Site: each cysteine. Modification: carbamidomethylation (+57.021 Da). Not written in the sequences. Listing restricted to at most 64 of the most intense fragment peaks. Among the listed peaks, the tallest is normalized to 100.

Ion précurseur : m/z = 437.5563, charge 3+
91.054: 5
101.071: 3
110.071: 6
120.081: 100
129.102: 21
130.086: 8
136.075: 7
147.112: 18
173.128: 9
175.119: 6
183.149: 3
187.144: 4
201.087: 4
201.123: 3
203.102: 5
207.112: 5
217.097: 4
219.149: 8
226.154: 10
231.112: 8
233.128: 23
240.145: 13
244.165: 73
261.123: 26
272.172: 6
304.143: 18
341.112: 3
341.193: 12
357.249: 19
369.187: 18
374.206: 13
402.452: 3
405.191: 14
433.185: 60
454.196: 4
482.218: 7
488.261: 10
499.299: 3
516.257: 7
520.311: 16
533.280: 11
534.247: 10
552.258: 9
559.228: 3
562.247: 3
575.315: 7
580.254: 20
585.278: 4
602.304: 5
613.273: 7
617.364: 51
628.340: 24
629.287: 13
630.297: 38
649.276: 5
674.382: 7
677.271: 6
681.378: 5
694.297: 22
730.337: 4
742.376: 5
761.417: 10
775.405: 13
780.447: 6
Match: RM[+15.9949]EFNPYLPK [99%]
PTMs: oxidation on M2
Monoisotopic mass: 1309.6489 Da
Precursor error: -1.4 ppm
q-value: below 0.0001
Annotation: 120.081 is F immonium, 129.102 is y1-H2O, 130.086 is y1-NH3, 136.075 is Y immonium, 147.112 is y1, 217.097 is b3^2, 226.154 is y2-H2O, 233.128 is internal PY-CO, 240.145 is b2-CH4SO, 244.165 is y2, 261.123 is internal PY, 304.143 is b2, 357.249 is y3, 369.187 is b3-CH4SO, 374.206 is internal PYL, 405.191 is a3, 433.185 is b3, 516.257 is b4-CH4SO, 520.311 is y4, 534.247 is b8^2, 552.258 is a4, 562.247 is b4-H2O, 580.254 is b4, 617.364 is y5, 630.297 is b5-CH4SO, 677.271 is b5-NH3, 694.297 is b5

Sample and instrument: The sample analysed here came from Schistosoma mansoni. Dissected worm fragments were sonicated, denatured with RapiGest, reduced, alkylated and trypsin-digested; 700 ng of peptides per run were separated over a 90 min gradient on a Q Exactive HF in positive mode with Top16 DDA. Proteolytic enzyme: trypsin. Recorded on Q Exactive HF.